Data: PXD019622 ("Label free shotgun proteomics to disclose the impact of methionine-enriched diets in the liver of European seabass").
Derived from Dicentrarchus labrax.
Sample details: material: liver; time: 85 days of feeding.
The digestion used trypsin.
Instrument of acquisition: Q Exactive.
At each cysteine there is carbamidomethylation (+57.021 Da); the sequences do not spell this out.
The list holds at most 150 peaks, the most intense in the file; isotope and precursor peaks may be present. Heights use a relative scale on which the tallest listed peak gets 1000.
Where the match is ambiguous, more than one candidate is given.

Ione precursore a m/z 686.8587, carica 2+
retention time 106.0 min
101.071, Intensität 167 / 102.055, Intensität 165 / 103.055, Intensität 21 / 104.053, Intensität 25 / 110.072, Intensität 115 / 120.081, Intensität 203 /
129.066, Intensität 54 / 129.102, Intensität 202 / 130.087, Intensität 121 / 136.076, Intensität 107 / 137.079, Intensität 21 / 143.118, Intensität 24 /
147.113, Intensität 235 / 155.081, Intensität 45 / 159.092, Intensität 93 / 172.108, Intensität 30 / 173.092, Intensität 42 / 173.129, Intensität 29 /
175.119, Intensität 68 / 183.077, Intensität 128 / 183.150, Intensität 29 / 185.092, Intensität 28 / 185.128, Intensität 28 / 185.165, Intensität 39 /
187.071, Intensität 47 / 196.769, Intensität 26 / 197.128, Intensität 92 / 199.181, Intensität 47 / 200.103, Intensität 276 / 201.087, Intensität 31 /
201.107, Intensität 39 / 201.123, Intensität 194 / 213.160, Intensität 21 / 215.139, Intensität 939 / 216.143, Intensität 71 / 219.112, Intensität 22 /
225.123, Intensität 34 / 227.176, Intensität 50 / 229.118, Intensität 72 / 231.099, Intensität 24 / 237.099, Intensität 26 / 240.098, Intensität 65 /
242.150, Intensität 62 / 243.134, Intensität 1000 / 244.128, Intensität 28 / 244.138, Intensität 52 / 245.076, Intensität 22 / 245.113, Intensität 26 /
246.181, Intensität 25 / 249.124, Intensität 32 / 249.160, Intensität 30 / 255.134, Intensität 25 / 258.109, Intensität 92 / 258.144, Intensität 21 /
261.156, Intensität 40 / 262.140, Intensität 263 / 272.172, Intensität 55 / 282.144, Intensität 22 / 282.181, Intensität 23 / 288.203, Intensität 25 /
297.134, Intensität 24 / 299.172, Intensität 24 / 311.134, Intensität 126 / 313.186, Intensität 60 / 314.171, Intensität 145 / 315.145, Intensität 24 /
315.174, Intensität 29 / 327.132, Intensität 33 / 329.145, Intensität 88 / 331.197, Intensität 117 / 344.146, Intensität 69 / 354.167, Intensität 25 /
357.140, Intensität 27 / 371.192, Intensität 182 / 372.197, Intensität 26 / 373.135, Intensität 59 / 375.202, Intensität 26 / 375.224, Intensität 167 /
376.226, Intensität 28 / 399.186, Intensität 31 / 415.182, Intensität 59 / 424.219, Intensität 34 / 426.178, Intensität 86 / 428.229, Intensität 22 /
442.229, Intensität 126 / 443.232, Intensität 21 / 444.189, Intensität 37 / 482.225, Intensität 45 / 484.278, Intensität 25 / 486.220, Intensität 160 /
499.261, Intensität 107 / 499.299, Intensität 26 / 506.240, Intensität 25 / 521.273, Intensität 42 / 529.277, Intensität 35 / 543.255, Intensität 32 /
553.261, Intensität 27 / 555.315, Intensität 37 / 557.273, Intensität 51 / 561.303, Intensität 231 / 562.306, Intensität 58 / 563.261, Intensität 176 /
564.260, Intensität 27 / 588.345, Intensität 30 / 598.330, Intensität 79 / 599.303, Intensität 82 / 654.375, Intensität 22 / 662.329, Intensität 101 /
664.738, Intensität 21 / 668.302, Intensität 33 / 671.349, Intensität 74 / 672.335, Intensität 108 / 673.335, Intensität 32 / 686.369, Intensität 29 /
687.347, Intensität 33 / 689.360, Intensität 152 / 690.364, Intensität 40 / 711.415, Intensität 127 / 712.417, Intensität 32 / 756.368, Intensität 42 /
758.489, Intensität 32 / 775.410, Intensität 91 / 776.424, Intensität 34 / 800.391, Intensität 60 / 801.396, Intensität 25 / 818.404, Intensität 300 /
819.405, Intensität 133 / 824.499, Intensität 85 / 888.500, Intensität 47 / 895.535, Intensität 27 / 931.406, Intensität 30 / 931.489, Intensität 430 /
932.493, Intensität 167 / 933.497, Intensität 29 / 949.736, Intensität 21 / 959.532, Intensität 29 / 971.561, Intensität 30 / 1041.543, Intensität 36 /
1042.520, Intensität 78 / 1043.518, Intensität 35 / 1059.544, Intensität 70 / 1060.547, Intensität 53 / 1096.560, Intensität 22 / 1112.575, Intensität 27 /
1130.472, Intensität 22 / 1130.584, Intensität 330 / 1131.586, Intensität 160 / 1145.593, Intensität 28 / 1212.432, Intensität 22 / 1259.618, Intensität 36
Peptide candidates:
1. LEAQLEQWLDK, secure, 99%
Calculated mass: 1371.7034 Da | Error: -0.4 ppm | Matched intensity: 69% | Bond coverage: 10 of 10 | Protein match: Methionine--tRNA ligase, cytoplasmic (mars1, A0A8C4E8Q1) | Protein positions: 460-470 | Observed mass: 1371.703 Da
Peaks accounted for:
  243.134 b2
  215.139 a2
  931.489 y7
  1130.584 y9
  818.404 y6
  200.103 internal AQ
  262.140 y2
  147.113 y1
  561.303 y4
  129.102 y1-H2O
  201.123 internal LD-CO
  371.192 internal QLE
  101.071 Q immonium
  375.224 y3
  932.493 y7 isotope
  102.055 E immonium
  1131.586 y9 isotope
  689.360 y5
  314.171 b3
  819.405 y6 isotope
  183.077 internal EA-H2O
  311.134 internal EAQ-H2O
  442.229 b4
  130.087 y1-NH3
  672.335 y5-NH3
  159.092 W immonium
  258.109 internal EQ
  329.145 internal EAQ
  426.178 internal EQW-H2O
  1042.520 y8-NH3
  671.349 y5-H2O
  229.118 internal LD
  216.143 a2 isotope
  1059.544 y8
  240.098 internal EQ-H2O
  242.150 internal QL
  313.186 internal AQL
  800.391 y6-H2O
  562.306 y4 isotope
  1060.547 y8 isotope
  244.138 b2 isotope
  557.273 internal LEQW
  173.092 internal EA-CO
  521.273 y8-H2O 2+
  690.364 y5 isotope
  201.107 internal AQ isotope
  555.315 b5
  444.189 internal EQW
  1041.543 y8-H2O
  1259.618 y10
  1043.518 y8-NH3 isotope
  424.219 b4-H2O
  225.123 b2-H2O
  543.255 internal QWLD
  673.335 y5-NH3 isotope
  201.087 internal EA
  172.108 internal AQ-CO
  933.497 y7 2nd isotope
  315.174 b3 isotope
  244.128 y2-H2O
  376.226 y3 isotope
  1112.575 y9-H2O
  372.197 internal QLE isotope
  245.113 y2-NH3
  801.396 y6-H2O isotope
  315.145 internal QW
  428.229 internal QWL
  443.232 b4 isotope